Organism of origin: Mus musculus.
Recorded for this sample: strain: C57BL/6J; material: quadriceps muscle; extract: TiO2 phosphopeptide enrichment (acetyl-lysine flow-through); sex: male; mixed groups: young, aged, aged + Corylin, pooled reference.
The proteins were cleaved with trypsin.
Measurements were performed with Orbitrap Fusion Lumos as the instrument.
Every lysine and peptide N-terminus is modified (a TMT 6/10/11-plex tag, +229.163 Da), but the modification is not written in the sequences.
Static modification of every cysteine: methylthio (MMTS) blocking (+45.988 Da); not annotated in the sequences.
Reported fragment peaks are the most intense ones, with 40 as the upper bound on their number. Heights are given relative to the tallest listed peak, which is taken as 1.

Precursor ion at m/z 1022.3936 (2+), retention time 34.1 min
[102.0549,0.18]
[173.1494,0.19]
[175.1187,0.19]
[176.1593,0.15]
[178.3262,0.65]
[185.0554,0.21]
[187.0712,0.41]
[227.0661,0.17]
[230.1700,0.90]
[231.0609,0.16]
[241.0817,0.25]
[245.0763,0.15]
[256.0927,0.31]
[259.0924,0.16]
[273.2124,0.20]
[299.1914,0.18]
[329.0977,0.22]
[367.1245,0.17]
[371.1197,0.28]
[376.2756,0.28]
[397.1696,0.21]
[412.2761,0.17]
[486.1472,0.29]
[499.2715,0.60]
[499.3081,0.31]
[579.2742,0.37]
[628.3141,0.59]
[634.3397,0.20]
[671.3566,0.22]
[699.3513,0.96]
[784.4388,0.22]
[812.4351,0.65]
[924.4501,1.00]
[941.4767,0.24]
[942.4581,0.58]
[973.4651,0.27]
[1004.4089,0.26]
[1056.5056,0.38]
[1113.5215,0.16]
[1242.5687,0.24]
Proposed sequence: GPDEAIEDGEEGS(+79.97)EDDA, confident
Mods: phosphorylation on S13; Elemental formula: C75[13C]4H120N18[15N]O42P; Mass error: +2.3 ppm; Bond coverage: 8 of 16; Protein: EH domain-containing protein 2 (Ehd2, Q8BH64); Location: 426-442; Species: Mus musculus; Precursor neutral mass: 2042.773 Da; Termini: one end was not made by the enzyme; Stretches of unproven order: G1-D3, E11-A17
Peak identities: 499.2715: b3, 628.3141: b4, 699.3513: b5, 812.4351: b6, 941.4767: b7, 1056.5056: b8, 1113.5215: b9, 1242.5687: b10, 187.0712: y2-H2O, 671.3566: a5, 784.4388: a6, 102.0549: imm. E, 230.1700: intact tag